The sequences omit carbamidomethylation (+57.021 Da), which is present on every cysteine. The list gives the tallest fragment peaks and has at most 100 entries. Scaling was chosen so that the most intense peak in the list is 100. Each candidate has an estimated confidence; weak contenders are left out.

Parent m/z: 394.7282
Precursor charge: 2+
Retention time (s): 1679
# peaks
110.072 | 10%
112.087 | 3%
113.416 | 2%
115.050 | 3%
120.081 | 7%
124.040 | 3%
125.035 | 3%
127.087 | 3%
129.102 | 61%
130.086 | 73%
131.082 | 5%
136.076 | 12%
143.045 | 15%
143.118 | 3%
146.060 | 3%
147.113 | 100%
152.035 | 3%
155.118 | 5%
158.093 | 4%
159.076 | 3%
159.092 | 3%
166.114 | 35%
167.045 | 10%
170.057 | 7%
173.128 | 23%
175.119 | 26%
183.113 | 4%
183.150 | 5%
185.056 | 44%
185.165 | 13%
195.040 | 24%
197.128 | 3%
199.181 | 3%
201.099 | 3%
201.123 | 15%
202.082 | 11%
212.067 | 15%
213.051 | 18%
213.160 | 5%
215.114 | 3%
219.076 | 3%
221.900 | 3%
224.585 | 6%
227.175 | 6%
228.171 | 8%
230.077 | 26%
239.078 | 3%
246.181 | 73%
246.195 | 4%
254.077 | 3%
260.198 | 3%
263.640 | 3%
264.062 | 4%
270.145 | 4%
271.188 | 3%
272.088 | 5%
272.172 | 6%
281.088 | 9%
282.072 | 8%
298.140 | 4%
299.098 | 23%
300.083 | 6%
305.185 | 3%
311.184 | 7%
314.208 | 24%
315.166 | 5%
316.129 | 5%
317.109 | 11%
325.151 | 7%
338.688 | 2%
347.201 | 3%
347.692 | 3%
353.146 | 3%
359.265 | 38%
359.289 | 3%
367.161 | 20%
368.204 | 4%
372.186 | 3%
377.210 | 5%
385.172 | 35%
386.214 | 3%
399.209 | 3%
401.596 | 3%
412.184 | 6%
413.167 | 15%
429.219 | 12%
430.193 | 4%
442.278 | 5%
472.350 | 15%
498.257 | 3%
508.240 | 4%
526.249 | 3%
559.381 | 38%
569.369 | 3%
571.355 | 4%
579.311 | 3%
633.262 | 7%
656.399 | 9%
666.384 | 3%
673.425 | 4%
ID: DNSLIVK (confidence 99%)
Modifications: none | Molecular formula: C34H61N9O12 | Calculated mass: 787.4440 Da | Error: -2.7 ppm | Neutral mass: 787.442 Da
Labelled peaks: 147.113 y1 +K; 246.181 y2 +V; 359.265 y3 +I; 472.350 y4 +L; 559.381 y5 +S; 673.425 y6 +N; 230.077 b2 +DN; 317.109 b3 +S; 430.193 b4 +L; 129.102 y1-H2O; 130.086 y1-NH3; 228.171 y2-H2O; 271.188 y5-H2O++; 656.399 y6-NH3; 212.067 b2-H2O; 213.051 b2-NH3; 299.098 b3-H2O; 300.083 b3-NH3; 412.184 b4-H2O; 413.167 b4-NH3; 526.249 b5-NH3; 202.082 a2; 386.214 parent-NH3++; 173.128 internal SL-CO; 183.113 internal SL-H2O; 185.165 internal IV-CO; 199.181 internal LI-CO; 201.123 internal SL; 213.160 internal IV; 227.175 internal LI; 314.208 internal SLI; 315.166 internal NSL

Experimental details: The sample: organism: Arabidopsis thaliana; strain: Col-0; material: purified chloroplasts from rosette leaves; time: about 9 weeks after sowing; medium: potting mix, short day (10 h light); extract: PreOmics iST lysis, S-trap tryptic digest. Enzyme: trypsin. Spectra were acquired by HCD fragmentation; the instrument was Q Exactive HF.